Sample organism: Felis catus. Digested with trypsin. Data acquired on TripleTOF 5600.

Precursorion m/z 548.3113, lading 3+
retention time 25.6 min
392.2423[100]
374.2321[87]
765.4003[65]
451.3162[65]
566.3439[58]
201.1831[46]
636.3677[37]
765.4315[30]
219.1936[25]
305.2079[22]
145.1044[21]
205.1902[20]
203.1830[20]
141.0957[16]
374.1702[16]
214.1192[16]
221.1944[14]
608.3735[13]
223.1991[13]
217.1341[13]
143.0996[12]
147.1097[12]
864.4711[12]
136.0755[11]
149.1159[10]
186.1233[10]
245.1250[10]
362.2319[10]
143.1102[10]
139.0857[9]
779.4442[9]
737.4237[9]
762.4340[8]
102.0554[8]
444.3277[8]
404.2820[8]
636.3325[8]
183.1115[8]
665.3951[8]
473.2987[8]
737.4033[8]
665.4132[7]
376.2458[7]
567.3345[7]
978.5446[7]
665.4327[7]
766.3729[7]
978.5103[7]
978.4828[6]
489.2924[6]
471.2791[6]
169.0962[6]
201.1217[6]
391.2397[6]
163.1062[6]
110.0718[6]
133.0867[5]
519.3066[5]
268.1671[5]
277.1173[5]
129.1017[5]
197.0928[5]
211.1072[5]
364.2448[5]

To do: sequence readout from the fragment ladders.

At charge 3+, a precursor m/z of 548.3113 gives a neutral mass of 1641.912 Da.

The y ladder begins at 19.018 (water plus a proton) and is read from the C-terminus:
y1 451.3162: +432.2984 = K(+304.21)
y2 566.3439: +115.0277 = D
y3 665.4132: +99.0693 = V
y4 779.4442: +114.0310 = N
Beyond the last y ion, up to the whole peptide (MH+): 863.48 = unidentified residues

b series | from N-terminus | start H+ (1.007):
b1 392.2423: +391.2350 = S with the terminal +304.21
b2 489.2924: +97.0501 = P
b3 636.3677: +147.0753 = F
b4 765.4003: +129.0326 = E
b5 864.4711: +99.0708 = V
b6 978.5103: +114.0392 = N
Remainder from the last b ion to MH+ minus water: 646.40 = unidentified residues

Matched to [iTRAQ8plex]-SPFEVNVDK[iTRAQ8plex], 1641.919 Da calc.

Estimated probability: 99%
Peak identities: imm(E) = 102.0554, whole tag = 305.2079, a1 = 364.2448, PFE internal = 374.1702, b1 = 392.2423, y1 = 451.3162, b2-18 = 471.2791, b2 = 489.2924, y2 = 566.3439, a3 = 608.3735, b3 = 636.3677, y3 = 665.4132, y4-17 = 762.4340, b4 = 765.4003, y4 = 779.4442, b5 = 864.4711, b6 = 978.5103